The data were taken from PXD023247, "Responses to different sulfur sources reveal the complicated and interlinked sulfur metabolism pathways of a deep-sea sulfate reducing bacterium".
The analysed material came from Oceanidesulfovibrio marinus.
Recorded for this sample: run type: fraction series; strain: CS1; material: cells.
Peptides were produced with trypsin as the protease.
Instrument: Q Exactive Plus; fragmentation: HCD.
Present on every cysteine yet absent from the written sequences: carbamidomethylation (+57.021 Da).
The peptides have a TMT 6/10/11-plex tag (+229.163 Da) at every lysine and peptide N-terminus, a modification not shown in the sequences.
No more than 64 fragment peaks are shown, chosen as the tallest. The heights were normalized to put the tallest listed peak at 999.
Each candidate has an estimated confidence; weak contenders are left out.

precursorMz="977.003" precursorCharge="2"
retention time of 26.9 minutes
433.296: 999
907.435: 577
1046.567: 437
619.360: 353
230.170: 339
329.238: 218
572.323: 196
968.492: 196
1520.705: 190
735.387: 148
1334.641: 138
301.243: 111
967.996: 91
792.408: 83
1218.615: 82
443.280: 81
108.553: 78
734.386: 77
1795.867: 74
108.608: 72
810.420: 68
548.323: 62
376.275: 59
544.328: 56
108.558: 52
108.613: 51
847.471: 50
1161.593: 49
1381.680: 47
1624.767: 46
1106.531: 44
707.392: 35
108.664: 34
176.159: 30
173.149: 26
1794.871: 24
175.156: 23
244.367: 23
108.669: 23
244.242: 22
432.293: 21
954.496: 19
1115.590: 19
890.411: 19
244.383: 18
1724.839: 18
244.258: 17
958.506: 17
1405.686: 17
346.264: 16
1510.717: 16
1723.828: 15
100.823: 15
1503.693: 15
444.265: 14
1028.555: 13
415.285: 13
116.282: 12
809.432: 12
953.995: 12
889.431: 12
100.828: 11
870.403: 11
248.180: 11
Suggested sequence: VNEYGN[Deamidated]AQLDADGK (prob. 99%)
Elemental formula: C78[13C]8H135N19[15N]2O30; Calculated monoisotopic mass: 1951.9893 Da; Matched intensity: 85%; Bonds covered: 12 of 13; Observed mass: 1951.991 Da
Identified fragments:
433.296: 999 = y_2
907.435: 577 = b_6
1046.567: 437 = y_8
619.360: 353 = y_4
230.170: 339 = intact tag
329.238: 218 = b_1
572.323: 196 = b_3
968.492: 196 = precursor-NH3^2
1520.705: 190 = b_12
735.387: 148 = b_4
1334.641: 138 = b_10
301.243: 111 = a_1
967.996: 91 = precursor-H2O^2
792.408: 83 = b_5
1218.615: 82 = y_10
443.280: 81 = b_2
108.553: 78 = ?
734.386: 77 = y_5
1795.867: 74 = ?
108.608: 72 = ?
810.420: 68 = ?
548.323: 62 = y_3
376.275: 59 = y_1
544.328: 56 = a_3
108.558: 52 = ?
108.613: 51 = ?
847.471: 50 = y_6
1161.593: 49 = y_9
1381.680: 47 = y_11
1624.767: 46 = y_13
1106.531: 44 = b_8
707.392: 35 = a_4
108.664: 34 = ?
176.159: 30 = ?
173.149: 26 = ?
1794.871: 24 = ?
175.156: 23 = ?
244.367: 23 = ?
108.669: 23 = ?
244.242: 22 = ?
432.293: 21 = ?
954.496: 19 = ?
1115.590: 19 = ?
890.411: 19 = b_6-NH3
244.383: 18 = ?
1724.839: 18 = ?
244.258: 17 = ?
958.506: 17 = y_7-NH3
1405.686: 17 = b_11
346.264: 16 = ?
1510.717: 16 = y_12
1723.828: 15 = ?
100.823: 15 = ?
1503.693: 15 = ?
444.265: 14 = ?
1028.555: 13 = y_8-H2O
415.285: 13 = a_2
116.282: 12 = ?
809.432: 12 = ?
953.995: 12 = ?
889.431: 12 = b_6-H2O
100.828: 11 = ?
870.403: 11 = ?
248.180: 11 = ?